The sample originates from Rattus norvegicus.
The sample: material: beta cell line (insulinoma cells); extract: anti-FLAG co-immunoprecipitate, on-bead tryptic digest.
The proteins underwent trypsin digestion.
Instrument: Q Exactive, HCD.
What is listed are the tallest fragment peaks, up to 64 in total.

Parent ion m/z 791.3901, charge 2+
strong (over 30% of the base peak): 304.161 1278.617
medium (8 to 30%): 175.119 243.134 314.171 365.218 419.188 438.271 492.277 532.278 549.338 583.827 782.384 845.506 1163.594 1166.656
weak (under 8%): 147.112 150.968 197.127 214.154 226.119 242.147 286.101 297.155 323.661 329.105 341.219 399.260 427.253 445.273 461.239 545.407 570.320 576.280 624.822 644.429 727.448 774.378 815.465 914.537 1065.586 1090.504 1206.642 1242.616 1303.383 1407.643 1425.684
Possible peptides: {"KILDSVGIEADDER, carrying a sodium ion in place of a proton (+21.982 Da) at an undetermined site": 0.25, "other": 0.75}
Ions assigned:
  175.119 y1
  304.161 y2
  419.188 y3
  1090.504 y10
  492.277 b4
  1163.594 b11
  1278.617 b12
  1407.643 b13
  782.384 precursor-H2O++
  243.134 internal IE
  314.171 internal IEA